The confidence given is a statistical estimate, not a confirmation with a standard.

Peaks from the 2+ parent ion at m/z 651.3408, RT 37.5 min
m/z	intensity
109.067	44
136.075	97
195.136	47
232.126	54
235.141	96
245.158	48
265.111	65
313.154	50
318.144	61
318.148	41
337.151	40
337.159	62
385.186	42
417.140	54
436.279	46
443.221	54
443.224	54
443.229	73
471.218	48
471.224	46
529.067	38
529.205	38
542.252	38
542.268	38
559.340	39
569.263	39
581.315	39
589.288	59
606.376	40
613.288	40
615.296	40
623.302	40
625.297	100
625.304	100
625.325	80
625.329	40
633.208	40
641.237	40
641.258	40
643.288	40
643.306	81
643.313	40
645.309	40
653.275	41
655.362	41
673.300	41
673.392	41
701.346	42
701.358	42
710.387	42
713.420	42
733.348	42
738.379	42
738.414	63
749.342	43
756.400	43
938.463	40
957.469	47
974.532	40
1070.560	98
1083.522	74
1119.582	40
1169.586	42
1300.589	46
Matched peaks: 232.13: y2 +VN, 471.22: b4, 542.27: b5 +A, 643.31: b6 +T, 756.40: b7 +I, 957.47: b10 +GSG, 1070.56: b11 +I, 1169.59: b12 +V, 625.30: b6-H2O, 738.38: b7-H2O, 443.23: a4, 136.08: Y immonium
Sequence: (pyro)-QPVYATIGSGIVN
Reliability: 99%
Mods: cyclisation to pyroglutamate on the N-terminus
Monoisotopic mass: 1300.6663 Da
Precursor mass error: +0.6 ppm
Cleavages seen: 7 of 12
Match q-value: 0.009
Organism: Homo sapiens
Precursor neutral mass: 1300.667 Da
Order not fixed by the main ion series: Q1-Y4, G8-G10

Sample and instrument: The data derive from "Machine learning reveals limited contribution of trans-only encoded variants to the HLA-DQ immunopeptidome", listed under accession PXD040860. Derived from Homo sapiens. Recorded for this sample: run type: fraction series; strain: IHW09043; material: HLA-homozygous B lymphoblastoid cells; medium: RPMI with 15% fetal bovine serum and sodium pyruvate; extract: HLA-DQ-bound peptides (SPVL3 antibody affinity eluate); fraction: RP-HPLC fraction 23. Data were acquired on peptides that had not been treated with a protease. For these measurements the instrument was TripleTOF 5600.